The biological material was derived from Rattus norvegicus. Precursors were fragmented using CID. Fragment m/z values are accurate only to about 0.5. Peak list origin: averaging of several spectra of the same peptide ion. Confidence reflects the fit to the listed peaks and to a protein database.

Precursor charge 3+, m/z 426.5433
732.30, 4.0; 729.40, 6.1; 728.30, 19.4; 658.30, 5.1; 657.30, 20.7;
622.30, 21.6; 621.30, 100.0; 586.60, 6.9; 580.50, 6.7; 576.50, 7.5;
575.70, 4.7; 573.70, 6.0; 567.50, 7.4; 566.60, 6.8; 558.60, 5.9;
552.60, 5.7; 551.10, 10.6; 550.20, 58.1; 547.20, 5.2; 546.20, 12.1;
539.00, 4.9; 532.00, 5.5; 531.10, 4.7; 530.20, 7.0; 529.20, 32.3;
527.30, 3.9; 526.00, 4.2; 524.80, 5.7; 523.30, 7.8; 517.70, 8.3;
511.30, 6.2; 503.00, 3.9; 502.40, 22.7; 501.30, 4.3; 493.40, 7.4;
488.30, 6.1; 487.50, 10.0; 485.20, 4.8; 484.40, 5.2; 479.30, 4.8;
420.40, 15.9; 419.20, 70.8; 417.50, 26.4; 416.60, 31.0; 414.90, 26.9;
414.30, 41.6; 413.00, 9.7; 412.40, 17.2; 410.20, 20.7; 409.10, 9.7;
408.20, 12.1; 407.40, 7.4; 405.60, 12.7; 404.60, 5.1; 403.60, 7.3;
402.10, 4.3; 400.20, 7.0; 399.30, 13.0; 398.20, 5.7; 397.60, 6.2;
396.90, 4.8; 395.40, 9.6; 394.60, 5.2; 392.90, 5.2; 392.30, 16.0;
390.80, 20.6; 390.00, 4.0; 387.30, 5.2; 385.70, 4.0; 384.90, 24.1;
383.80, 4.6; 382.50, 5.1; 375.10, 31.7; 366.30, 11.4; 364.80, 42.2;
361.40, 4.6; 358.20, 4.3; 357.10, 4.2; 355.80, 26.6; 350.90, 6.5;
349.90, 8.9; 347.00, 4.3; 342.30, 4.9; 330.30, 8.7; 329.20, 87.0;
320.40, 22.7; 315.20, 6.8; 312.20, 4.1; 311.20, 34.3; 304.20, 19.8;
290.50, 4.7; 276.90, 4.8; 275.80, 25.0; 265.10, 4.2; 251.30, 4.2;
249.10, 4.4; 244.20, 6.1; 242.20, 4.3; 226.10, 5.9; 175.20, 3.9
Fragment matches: y1 at 175.20 | b2 at 244.20 | y4(2+) at 275.80 | y2 at 304.20 | y5(2+) at 311.20 | b3 at 315.20 | b6-H2O(2+) at 320.40 | b6(2+) at 329.20 | b7-H2O(2+) at 355.80 | b7(2+) at 364.80 | y6(2+) at 375.10 | b4-H2O at 398.20 | y3 at 419.20 | y3+i at 420.40 | y9(2+) at 517.70 | b5 at 529.20 | b5+i at 530.20 | y4 at 550.20 | y4+i at 551.10 | y5 at 621.30 | y5+i at 622.30 | b6 at 657.30 | b6+i at 658.30 | b7 at 728.30 | b7+i at 729.40
Proposed peptides:
#1 DKATLQAMDER (0.99)
Formula: C51H88N16O20S | Calculated monoisotopic mass: 1276.6082 Da | Share of listed intensity explained: 51% | Protein match: Kynurenine--oxoglutarate transaminase 1 (Kyat1, Q08415) | Residues: 404-414 | Organism: Rattus norvegicus | Residues the ladder does not order: D1-K2, T4-L5